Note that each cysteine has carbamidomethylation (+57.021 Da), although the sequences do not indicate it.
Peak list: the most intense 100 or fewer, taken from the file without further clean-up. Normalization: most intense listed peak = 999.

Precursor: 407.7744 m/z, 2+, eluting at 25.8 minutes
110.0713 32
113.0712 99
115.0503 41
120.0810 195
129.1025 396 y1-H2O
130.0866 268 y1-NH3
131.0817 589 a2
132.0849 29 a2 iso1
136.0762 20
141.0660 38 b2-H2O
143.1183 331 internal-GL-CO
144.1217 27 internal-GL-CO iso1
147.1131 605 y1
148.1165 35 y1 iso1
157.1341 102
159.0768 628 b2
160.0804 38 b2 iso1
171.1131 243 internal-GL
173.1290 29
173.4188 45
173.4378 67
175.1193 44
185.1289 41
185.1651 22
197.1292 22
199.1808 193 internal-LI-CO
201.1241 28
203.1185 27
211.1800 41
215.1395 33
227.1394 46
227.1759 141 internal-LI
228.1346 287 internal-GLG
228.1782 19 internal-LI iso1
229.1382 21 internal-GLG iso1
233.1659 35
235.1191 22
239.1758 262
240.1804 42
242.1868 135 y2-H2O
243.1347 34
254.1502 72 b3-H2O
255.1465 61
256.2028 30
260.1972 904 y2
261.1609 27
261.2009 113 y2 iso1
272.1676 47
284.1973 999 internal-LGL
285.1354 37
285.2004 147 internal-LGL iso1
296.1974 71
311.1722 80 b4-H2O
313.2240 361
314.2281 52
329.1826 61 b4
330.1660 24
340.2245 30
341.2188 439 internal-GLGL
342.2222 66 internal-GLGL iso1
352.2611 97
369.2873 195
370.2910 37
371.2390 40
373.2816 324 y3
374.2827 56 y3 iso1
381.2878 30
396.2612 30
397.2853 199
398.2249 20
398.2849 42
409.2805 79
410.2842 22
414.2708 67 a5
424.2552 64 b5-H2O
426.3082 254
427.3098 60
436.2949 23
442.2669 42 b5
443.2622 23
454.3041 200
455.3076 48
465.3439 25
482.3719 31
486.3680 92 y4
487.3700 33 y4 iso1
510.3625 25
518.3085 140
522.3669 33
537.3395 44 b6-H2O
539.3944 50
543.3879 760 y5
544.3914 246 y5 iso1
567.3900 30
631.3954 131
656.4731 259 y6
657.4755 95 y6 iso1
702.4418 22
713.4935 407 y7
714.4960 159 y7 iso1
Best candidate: TGLGLILK
Match confidence: almost certain
Molecular formula: C38H71N9O10; Theoretical neutral mass: 813.5324 Da; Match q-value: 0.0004; Neutral mass: 813.534 Da; Residues the ladder does not order: none

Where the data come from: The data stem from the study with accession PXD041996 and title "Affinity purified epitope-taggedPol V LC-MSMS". In terms of species, the sample is from Arabidopsis thaliana. Conditions of this sample: strain: T87 cell line; material: cultured cells; genotype: stably expressing 3xFLAG-10xHis-NRPE1 and GFP; extract: anti-FLAG affinity purified Pol V complex; medium: JPL3 medium. The proteins underwent trypsin digestion. Peptides were fragmented with HCD and the spectra were recorded on Q Exactive.